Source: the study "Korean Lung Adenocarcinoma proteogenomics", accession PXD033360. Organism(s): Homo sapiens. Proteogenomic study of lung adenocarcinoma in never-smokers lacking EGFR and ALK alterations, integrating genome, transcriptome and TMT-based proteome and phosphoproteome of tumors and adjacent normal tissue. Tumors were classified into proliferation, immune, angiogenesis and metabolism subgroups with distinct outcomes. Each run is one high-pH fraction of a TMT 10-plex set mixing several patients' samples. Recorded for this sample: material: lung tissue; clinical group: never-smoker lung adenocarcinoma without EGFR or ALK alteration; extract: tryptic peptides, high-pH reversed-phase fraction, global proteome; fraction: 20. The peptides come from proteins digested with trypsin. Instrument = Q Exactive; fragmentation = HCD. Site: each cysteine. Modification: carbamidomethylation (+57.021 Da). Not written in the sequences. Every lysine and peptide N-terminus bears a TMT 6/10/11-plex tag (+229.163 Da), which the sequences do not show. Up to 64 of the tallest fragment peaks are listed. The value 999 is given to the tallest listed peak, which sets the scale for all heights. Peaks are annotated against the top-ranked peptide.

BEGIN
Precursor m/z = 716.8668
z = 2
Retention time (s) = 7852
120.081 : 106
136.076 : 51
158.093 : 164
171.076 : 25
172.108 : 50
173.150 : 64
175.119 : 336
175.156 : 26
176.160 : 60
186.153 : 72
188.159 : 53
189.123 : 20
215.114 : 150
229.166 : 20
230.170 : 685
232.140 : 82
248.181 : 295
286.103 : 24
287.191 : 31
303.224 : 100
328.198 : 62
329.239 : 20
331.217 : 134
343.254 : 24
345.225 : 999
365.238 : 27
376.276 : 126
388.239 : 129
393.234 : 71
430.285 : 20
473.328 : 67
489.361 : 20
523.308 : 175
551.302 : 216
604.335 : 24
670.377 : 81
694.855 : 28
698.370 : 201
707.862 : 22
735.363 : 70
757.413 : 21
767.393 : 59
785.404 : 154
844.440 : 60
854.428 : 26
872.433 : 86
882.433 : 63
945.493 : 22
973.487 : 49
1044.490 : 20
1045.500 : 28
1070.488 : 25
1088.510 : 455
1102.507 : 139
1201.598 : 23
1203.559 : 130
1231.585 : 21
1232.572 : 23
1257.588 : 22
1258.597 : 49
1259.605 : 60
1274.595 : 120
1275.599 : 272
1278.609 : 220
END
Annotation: 175.119 y1 +R, 232.140 y2 +G, 345.225 y3 +L, 735.363 y7, 882.433 y8 +F, 1045.500 y9 +Y, 1102.507 y10 +G, 331.217 b1 +T, 388.239 b2 +G, 551.302 b3 +Y, 698.370 b4 +F, 785.404 b5 +S, 872.433 b6 +S, 973.487 b7 +T, 1088.510 b8 +D, 1201.598 b9 +L, 158.093 y1-NH3, 215.114 y2-NH3, 328.198 y3-NH3, 767.393 b5-H2O, 854.428 b6-H2O, 303.224 a1, 523.308 a3, 670.377 a4, 757.413 a5, 844.440 a6, 945.493 a7, 707.862 prec-H2O++, 120.081 F immonium, 136.076 Y immonium, 230.170 tag ion
Best hit: TGYFSSTDLGR - almost certain, 99%
Modifications: only the fixed ones; Molecular formula: C60[13C]4H98N15[15N]O21; Monoisotopic mass: 1431.7197 Da; Backbone bonds with an ion: 10 of 10; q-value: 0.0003; From protein: Activating signal cointegrator 1 complex subunit 3 (ASCC3, Q8N3C0); Measured neutral mass: 1431.719 Da; Residues whose order the peaks leave open: none